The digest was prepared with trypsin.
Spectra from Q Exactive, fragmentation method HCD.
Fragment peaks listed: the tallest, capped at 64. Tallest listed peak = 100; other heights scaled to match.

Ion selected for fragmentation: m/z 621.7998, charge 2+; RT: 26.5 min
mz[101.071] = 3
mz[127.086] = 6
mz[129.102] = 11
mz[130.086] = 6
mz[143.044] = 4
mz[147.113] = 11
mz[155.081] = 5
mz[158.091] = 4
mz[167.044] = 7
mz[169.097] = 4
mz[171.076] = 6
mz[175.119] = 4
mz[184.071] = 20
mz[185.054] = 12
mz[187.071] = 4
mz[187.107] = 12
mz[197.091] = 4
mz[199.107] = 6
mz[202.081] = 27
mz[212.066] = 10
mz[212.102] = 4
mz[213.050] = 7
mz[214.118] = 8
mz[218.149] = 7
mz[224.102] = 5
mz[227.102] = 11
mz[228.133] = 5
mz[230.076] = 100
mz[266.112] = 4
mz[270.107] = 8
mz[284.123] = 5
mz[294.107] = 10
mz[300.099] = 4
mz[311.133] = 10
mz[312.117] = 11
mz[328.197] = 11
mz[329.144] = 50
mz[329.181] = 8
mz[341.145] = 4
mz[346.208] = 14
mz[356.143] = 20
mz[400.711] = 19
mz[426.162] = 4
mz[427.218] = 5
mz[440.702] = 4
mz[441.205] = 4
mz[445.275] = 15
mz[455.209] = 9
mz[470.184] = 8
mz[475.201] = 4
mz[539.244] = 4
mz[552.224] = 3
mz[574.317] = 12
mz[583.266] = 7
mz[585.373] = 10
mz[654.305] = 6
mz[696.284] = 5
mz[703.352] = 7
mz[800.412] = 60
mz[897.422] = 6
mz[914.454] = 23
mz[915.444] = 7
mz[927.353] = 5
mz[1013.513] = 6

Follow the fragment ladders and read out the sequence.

A precursor at m/z 621.7998 with charge 2+ means a neutral mass of 1241.585 Da.

y ladder, read from the C-terminal end, beginning with water plus a proton (19.018):
y1 147.113: +128.095 = K
y2 218.149: +71.036 = A
y3 346.208: +128.059 = Q
y4 445.275: +99.067 = V
y5 574.317: +129.042 = E
y7 800.412: +226.095 = perhaps E + P (order unknown)
y8 914.454: +114.042 = N
y9 1013.513: +99.059 = V
From the last y ion to the intact peptide (MH+): 229.08 = perhaps D + N (order unknown)

Reading the b ions from the N-terminus, with a proton (1.007) as the start:
b2 230.076: +229.069 = perhaps D + N (order unknown)
b3 329.144: +99.068 = V

These steps get as far as <229.069>VN<226.095>EVQAK, leaving the gaps open.

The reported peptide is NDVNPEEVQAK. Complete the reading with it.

- ND: calculated 229.070, observed 229.069
- PE: calculated 226.095, observed 226.095
Whole peptide: calculated 1241.589 Da, measured 1241.585.

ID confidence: very strong, 99%
Interpreted peaks: {"101.071": "Imm-Q", "129.102": "y1-H2O", "130.086": "y1-NH3", "147.113": "y1", "199.107": "int(PE-CO)", "202.081": "a2", "212.066": "b2-H2O", "212.102": "int(NP)", "213.050": "b2-NH3", "214.118": "int(VN)", "218.149": "y2", "227.102": "int(PE)", "228.133": "int(VQ)", "230.076": "b2", "311.133": "b3-H2O", "312.117": "b3-NH3", "328.197": "y3-H2O", "329.144": "b3", "329.181": "y3-NH3", "341.145": "int(NPE)", "346.208": "y3", "356.143": "int(PEE)", "400.711": "y7 2+", "426.162": "b4-NH3", "445.275": "y4", "455.209": "int(PEEV)", "470.184": "int(NPEE)", "574.317": "y5", "583.266": "int(PEEVQ)", "654.305": "int(PEEVQA)", "800.412": "y7", "897.422": "y8-NH3", "914.454": "y8", "1013.513": "y9"}